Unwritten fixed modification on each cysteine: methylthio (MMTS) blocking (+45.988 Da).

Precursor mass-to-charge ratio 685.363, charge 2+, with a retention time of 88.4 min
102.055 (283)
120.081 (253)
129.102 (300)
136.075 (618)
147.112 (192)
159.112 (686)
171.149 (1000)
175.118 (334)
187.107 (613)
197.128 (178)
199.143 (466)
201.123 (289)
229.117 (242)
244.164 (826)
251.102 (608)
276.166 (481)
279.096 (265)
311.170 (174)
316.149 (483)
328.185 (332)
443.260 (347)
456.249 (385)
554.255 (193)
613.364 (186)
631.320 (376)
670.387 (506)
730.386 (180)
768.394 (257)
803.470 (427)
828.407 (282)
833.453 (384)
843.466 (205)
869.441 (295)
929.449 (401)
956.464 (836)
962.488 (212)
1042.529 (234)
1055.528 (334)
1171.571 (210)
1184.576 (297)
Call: VVELTGDSLPDPK (0.99)
Mods: none
Molecular formula: C60H100N14O22
Theoretical neutral mass: 1368.7137 Da
Protein match: RQC trigger complex helicase SLH1 (SLH1, P53327)
Organism: Saccharomyces cerevisiae
Measured neutral mass: 1368.711 Da
Order not shown by the fragments: G6-L9, P10-D11
Peaks accounted for:
- 102.055: immonium E
- 129.102: y1-H2O
- 147.112: y1
- 171.149: a2
- 199.143: b2
- 244.164: y2
- 316.149: internal DSL
- 328.185: b3
- 456.249: y4
- 828.407: y8
- 929.449: y9
- 1042.529: y10
- 1171.571: y11
Likely interfering peptide: DYEEYGPEIVR/2 at m/z 685.32, with y1 175.118, b2 279.096, y5 613.364, y6 670.387, y7 833.453, y8 962.488

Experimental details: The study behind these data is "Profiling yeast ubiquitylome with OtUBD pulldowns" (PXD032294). Species of origin: Saccharomyces cerevisiae. The sample: material: whole cell lysate, affinity pulldown eluate; medium: YPD; time: mid-exponential phase. Protease used: trypsin. Instrument of acquisition: Q Exactive.